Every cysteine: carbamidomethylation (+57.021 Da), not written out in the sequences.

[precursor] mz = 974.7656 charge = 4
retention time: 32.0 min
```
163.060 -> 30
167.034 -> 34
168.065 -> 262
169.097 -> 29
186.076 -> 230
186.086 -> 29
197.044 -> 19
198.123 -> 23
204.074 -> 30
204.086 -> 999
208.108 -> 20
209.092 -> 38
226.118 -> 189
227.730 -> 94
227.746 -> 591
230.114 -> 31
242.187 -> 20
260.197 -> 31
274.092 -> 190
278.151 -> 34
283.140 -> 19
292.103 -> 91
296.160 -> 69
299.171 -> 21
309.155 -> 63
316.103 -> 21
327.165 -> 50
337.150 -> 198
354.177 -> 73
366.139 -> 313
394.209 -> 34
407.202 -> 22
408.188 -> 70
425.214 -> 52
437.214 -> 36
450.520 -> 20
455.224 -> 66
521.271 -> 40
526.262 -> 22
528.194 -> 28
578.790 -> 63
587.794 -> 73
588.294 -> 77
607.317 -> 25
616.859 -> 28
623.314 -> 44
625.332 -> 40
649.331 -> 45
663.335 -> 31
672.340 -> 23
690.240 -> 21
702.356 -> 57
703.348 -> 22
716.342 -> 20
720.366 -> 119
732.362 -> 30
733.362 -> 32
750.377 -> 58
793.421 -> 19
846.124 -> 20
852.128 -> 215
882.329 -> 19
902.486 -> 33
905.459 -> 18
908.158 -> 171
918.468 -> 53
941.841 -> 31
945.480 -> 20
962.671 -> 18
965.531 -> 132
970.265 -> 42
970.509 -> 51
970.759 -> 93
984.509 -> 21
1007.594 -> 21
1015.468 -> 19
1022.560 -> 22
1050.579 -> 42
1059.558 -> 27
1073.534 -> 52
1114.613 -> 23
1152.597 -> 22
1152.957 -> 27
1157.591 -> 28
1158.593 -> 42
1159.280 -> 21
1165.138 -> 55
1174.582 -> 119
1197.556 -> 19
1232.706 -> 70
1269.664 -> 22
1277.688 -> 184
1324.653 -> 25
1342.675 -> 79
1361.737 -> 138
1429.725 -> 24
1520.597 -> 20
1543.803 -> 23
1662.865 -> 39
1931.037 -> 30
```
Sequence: QPQAPPTPQQTPAPQTQGLPTQAQATPQHQQQLLLK
P(correct): 90%
Modifications: none | Matched intensity: 43% | Bond coverage: 15 of 35 | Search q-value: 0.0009 | Residues whose order the peaks leave open: Q1-P2, P5-T7, P8-Q9, P12-A13, P14-Q15, G18-L19, P20-T26, P27-Q28, H29-L34, L35-K36
Assigned peaks: 198.12: a2, 208.11: b2-H2O, 209.09: b2-NH3, 226.12: b2, 242.19: y2-H2O, 260.20: y2, 278.15: internal PPT-H2O, 296.16: internal PPT, 299.17: internal QGL, 309.16: internal TPQ-H2O, 327.17: internal TPQ, 337.15: b3-NH3, 354.18: b3, 394.21: internal PQAP, 407.20: b4-H2O, 408.19: b4-NH3, 425.21: b4, 455.22: internal TPQQ, 521.27: internal PPTPQ, 526.26: internal PTQAQ, 616.86: y10 2+, 623.31: internal PQQTPA, 625.33: internal PQTQGL, 649.33: internal PPTPQQ, 702.36: b7-H2O, 720.37: b7, 852.13: y23 3+, 908.16: y25 3+, 941.84: y26 3+, 945.48: b9, 965.53: y17 2+, 970.27: precursor-H2O 4+, 970.51: precursor-NH3 4+, 970.76: precursor-NH3 4+ isotope, 1007.59: y8, 1050.58: y19 2+, 1059.56: y29 3+, 1073.53: b10, 1114.61: y20 2+, 1165.14: y21 2+, 1174.58: b11, 1232.71: y10, 1277.69: y23 2+, 1324.65: b13-H2O, 1342.68: b13, 1361.74: y25 2+

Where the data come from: The protein sample was treated with trypsin for digestion. Fragmentation used: HCD.